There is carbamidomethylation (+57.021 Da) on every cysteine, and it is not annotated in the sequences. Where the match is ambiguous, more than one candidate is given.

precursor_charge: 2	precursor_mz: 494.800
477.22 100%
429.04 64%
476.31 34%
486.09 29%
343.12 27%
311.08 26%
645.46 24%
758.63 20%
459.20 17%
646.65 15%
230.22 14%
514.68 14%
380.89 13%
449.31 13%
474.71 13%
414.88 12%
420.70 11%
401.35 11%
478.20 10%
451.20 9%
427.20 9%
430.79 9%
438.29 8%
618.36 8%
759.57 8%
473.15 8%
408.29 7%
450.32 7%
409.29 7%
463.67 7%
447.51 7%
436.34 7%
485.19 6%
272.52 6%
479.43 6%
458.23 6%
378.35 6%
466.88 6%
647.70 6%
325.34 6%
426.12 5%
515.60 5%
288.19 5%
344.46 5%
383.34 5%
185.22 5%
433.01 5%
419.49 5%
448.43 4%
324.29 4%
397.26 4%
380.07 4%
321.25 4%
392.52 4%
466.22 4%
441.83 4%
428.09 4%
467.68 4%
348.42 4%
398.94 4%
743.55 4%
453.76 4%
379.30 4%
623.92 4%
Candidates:
  KTLATWLR | 85%
Formula: C46H77N13O11
Bond coverage: 2 of 7
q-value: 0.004
Taxon: Homo sapiens
Neutral mass: 987.585 Da
Interpreted peaks:
- 230.22: b2
- 325.34: b3-H2O
- 397.26: b4-NH3
- 430.79: y7 2+
- 486.09: p-H2O 2+

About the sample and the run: The sample is from Homo sapiens. Recorded for this sample: material: ancient dental calculus. Proteolytic enzyme: trypsin. Expect fragment mass errors of up to 0.5 m/z.